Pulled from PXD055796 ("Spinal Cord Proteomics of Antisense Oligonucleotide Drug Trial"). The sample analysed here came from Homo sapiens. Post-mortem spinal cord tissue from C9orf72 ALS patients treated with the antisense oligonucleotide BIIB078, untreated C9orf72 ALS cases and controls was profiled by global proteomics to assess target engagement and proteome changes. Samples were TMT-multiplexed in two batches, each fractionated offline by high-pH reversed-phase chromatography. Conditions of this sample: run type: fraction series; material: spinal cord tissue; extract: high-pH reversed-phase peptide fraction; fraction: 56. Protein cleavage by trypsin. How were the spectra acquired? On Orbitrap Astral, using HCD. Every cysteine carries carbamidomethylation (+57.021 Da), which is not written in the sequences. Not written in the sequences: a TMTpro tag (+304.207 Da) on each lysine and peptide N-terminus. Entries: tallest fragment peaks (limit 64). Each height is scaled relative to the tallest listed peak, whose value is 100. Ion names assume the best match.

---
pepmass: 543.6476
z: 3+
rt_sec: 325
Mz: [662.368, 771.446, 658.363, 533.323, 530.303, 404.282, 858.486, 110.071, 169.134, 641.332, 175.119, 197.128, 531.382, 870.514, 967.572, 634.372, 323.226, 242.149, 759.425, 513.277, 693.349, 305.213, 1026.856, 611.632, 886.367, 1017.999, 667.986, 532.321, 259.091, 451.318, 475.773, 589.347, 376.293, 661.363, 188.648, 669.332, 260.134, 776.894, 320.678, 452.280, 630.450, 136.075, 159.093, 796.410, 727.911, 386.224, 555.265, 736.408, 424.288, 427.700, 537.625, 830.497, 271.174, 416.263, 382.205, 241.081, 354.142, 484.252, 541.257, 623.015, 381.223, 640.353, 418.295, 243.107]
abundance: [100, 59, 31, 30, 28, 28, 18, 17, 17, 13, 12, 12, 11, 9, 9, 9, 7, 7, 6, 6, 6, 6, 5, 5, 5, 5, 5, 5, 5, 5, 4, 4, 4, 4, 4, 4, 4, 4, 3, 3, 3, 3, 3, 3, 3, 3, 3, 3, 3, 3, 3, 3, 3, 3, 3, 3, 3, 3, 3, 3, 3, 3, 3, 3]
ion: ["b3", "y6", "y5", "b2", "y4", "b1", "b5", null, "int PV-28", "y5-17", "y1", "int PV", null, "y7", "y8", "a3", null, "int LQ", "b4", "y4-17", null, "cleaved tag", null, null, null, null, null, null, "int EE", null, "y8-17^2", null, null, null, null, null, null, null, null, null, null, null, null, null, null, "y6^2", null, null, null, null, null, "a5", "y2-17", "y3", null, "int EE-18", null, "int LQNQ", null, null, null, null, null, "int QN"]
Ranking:
* VEEPVLQNQIR [0.99]
Monoisotopic mass: 1627.9218 Da; Precursor error: -0.5 ppm; Share of listed intensity explained: 73%; Cleavages seen: 9 of 10; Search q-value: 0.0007; Species: Homo sapiens; Neutral mass: 1627.921 Da; Residues whose order the peaks leave open: Q9-I10